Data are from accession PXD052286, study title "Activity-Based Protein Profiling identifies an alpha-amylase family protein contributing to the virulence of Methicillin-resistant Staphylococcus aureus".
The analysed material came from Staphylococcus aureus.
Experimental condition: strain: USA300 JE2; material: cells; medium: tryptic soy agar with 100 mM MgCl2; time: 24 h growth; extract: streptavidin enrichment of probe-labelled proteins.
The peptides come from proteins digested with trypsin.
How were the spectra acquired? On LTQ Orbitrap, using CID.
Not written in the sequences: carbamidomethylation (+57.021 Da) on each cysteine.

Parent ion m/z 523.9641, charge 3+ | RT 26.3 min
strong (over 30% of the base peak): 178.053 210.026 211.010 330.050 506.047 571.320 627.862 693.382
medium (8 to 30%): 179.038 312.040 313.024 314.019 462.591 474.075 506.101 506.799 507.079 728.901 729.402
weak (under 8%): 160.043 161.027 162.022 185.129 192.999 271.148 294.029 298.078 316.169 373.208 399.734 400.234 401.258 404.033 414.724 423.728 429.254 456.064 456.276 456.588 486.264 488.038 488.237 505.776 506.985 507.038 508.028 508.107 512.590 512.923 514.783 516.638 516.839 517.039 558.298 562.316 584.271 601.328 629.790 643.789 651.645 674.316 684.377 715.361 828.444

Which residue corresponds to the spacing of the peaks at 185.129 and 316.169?
Subtraction gives 131.040, which matches the residue mass of methionine (M) (131.040).

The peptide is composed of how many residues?
The peptide is 14 residues long.

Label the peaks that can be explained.
185.129 b2
316.169 b3
399.734 y7 2+
401.258 a4
429.254 b4
456.276 y8 2+
462.591 y12 3+
506.799 y9 2+
558.298 b5
562.316 y10-H2O 2+
571.320 y10 2+
627.862 y11 2+
684.377 y12-H2O 2+
693.382 y12 2+
728.901 y13 2+
729.402 y13 2+ M+1

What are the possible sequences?
IAMIETLNNGKPIR
Confidence: very high, 99%